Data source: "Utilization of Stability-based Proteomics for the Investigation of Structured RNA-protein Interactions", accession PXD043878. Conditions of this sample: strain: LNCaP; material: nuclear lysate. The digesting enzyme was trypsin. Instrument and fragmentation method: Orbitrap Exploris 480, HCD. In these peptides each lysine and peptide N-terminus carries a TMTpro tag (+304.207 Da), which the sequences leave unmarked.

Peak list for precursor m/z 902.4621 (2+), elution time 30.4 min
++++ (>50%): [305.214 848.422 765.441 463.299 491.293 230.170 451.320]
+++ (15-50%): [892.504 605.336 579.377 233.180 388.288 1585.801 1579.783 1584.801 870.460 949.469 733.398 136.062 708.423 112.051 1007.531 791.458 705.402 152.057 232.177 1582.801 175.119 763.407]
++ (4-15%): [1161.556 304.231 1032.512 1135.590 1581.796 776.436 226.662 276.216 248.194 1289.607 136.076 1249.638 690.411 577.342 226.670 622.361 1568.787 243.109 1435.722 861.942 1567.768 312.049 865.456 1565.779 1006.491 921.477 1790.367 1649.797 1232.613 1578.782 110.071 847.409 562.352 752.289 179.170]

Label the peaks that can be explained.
[(451.32, "y1 +K"), (579.38, "y2 +Q"), (708.42, "y3 +E"), (491.29, "b1 +W"), (605.34, "b2 +N"), (733.40, "b3 +Q"), (848.42, "b4 +D"), (949.47, "b5 +T"), (562.35, "y2-NH3"), (690.41, "y3-H2O"), (791.46, "y4-CH4SO"), (892.50, "y5-CH4SO"), (1007.53, "y6-CH4SO"), (1135.59, "y7-CH4SO"), (1249.64, "y8-CH4SO"), (1032.51, "b6-CH4SO"), (1161.56, "b7-CH4SO"), (1289.61, "b8-CH4SO"), (463.30, "a1"), (577.34, "a2"), (705.40, "a3"), (921.48, "a5"), (870.46, "prec-CH4SO^2+"), (305.21, "whole tag")]

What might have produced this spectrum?
WNQDTM[Oxidation]EQK, probability 99%

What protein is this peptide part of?
Splicing factor 1 (SF1, Q15637), residues 22 to 30.

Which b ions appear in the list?
b1, b2, b3, b4 and b5.